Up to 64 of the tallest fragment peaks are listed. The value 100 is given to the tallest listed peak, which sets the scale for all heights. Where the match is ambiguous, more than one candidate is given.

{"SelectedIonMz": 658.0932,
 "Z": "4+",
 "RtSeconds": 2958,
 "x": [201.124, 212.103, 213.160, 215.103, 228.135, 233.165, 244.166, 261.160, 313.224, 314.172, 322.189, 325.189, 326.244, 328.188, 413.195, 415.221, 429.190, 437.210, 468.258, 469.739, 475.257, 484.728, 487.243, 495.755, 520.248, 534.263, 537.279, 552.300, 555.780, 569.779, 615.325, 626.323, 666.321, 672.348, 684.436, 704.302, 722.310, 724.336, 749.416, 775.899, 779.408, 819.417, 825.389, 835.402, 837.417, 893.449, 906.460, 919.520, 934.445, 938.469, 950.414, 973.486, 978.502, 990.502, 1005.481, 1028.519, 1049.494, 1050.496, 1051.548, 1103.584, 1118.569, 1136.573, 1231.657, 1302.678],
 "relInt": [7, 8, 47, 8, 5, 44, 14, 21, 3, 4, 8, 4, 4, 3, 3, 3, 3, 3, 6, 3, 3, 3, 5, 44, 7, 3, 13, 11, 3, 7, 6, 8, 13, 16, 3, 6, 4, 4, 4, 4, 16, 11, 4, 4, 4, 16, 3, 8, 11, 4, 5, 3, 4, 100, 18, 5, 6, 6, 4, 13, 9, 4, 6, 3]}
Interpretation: FLVDVTGSDKQHALIADFGFSHPK
Conf.: 0.99
Modified residues: none | Calculated monoisotopic mass: 2628.3336 Da | Matched intensity: 30% | Bonds covered: 12 of 23 | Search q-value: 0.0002
Fragment annotation:
y2	244.166
y4	468.258
y5	615.325
y6	672.348
y9	1005.481
y10	1118.569
y11	1231.657
y12	1302.678
y19++	1028.519
b2	261.160
b4	475.257
b9	934.445
y14-NH3++	775.899
a2	233.165
a9	906.460
internal VDV	314.172
internal HAL	322.189
internal LVD	328.188
internal VDVT	415.221
internal GFSH	429.190
Another precursor seems to contribute: VLLPNLEFNTR (2+), giving b2 213.160, b3 326.244, y4 537.279, y5 666.321, y6 779.408, y7 893.449, y8 990.502, y9 1103.584

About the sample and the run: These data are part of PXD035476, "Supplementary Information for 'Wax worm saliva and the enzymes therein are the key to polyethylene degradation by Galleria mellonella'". Organism of origin: Galleria mellonella. The study asks whether wax worm (Galleria mellonella larva) saliva and its enzymes oxidize and depolymerize polyethylene. Saliva proteins were profiled by shotgun proteomics, and fractions from size exclusion and ion exchange chromatography were analysed to narrow down candidate oxidases. Sample conditions: material: saliva; time: larva; medium: beeswax. Peptides were produced with trypsin as the protease. The mass spectrometer was Q Exactive HF.